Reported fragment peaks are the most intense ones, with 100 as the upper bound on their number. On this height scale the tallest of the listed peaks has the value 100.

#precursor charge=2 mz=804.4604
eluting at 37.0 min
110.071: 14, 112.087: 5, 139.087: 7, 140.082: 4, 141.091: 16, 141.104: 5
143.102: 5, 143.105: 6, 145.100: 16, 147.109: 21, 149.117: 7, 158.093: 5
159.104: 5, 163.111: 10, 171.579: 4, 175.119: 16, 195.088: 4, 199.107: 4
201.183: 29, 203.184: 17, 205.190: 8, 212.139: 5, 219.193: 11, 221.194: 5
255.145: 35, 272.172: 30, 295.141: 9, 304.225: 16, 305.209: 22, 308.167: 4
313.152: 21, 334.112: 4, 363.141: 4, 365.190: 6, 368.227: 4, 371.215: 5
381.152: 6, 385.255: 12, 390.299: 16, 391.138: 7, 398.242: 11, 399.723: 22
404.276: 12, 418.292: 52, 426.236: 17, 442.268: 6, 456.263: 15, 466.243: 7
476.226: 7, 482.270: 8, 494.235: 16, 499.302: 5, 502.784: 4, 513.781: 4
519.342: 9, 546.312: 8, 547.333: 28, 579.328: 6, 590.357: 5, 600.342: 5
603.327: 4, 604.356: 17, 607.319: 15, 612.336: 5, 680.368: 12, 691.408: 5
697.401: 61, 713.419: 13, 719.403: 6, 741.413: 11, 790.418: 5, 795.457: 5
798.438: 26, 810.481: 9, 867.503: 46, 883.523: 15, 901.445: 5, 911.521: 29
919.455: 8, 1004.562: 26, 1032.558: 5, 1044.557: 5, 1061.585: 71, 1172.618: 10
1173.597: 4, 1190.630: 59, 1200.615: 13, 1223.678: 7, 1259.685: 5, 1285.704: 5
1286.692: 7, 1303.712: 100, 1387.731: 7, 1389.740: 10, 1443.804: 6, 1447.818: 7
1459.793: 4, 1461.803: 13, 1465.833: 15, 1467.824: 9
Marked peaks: y1 +R = 175.119; y2 +P = 272.172; y3 +L = 385.255; y4 +N = 499.302; y5 +T = 600.342; y6 +P = 697.401; y7 +L = 810.481; y8 +G = 867.503; y9 +H = 1004.562; y9^2+ = 502.784; y10 +G = 1061.585; y11 +E = 1190.630; b1 +(+304.21)-L = 418.292; b2 +E = 547.333; b3 +G = 604.356; b4 +H = 741.413; b5 +G = 798.438; b6 +L = 911.521; b6^2+ = 456.263; b9 +PTN = 1223.678; b9^2+ = 612.336; y1-NH3 = 158.093; y2-NH3 = 255.145; y3-NH3 = 368.227; y4-NH3 = 482.270; y6-NH3 = 680.368; y10-NH3 = 1044.557; y11-H2O = 1172.618; y11-NH3 = 1173.597; b8-H2O^2+ = 546.312; b9-H2O^2+ = 603.327; a1 = 390.299; a2 = 519.342; a4 = 713.419; a6 = 883.523; precursor-H2O^2+ = 795.457; int. GH = 195.088; int. PT = 199.107; int. PTN-H2O = 295.141; int. PTN = 313.152; int. GHGL = 365.190; int. EGHG = 381.152; int. LPTN = 426.236; Imm-H = 110.071; Imm-R-NH3 = 112.087; cleaved tag = 305.209
What it could be:
1. (+304.21)-LEGHGLPTNLPR, very high
PTMs: an iTRAQ 8-plex tag on the N-terminus; Explained intensity: 58%; Bond coverage: 11 of 11; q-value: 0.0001; Observed mass: 1606.906 Da

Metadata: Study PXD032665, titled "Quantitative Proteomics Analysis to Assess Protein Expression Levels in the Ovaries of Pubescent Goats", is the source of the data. This one is from Capra hircus. Recorded for this sample: strain: Anhui white goat; material: ovary; itraq mix: prepubertal and pubertal ovaries. The enzyme used for digestion was trypsin. These spectra were measured on Q Exactive HF.